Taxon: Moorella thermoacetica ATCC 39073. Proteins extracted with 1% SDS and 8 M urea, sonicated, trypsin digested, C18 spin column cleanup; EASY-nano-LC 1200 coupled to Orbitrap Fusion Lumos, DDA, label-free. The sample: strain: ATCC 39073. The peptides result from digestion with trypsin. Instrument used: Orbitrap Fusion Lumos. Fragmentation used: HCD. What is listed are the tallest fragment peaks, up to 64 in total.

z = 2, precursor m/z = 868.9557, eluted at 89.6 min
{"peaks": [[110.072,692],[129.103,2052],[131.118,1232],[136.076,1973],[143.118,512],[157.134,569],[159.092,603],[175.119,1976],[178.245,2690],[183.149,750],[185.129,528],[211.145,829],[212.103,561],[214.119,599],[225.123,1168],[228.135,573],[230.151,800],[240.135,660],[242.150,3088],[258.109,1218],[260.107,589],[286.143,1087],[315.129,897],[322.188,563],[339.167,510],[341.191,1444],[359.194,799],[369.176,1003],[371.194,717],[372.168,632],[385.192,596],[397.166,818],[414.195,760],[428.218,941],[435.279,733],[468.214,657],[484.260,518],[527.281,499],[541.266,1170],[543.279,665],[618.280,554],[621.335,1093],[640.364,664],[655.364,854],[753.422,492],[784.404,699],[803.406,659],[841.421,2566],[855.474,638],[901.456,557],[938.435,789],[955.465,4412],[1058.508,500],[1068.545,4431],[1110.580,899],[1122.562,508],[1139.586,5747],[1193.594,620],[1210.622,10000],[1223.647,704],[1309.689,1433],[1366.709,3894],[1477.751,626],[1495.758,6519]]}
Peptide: IQEGVAALNGYGEIFR
Confidence: 0.99
Mods: none; Mass error: +4.3 ppm; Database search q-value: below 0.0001; Measured neutral mass: 1735.897 Da; Residues the ladder does not order: I1-Q2, G12-I14
Marked peaks: immonium Y = 136.076, AL-CO internal = 157.134, y1 = 175.119, AL internal = 185.129, b2-NH3 = 225.123, LN internal = 228.135, b2 = 242.150, QE internal = 258.109, QEG internal = 315.129, y2 = 322.188, b3 = 371.194, QEGV internal = 414.195, b4 = 428.218, b5 = 527.281, y5 = 621.335, y6 = 784.404, y15-H2O^2 = 803.406, y7 = 841.421, y8-NH3 = 938.435, y8 = 955.465, y9 = 1068.545, y10-NH3 = 1122.562, y10 = 1139.586, y11-NH3 = 1193.594, y11 = 1210.622, y12 = 1309.689, y13 = 1366.709, y14-H2O = 1477.751, y14 = 1495.758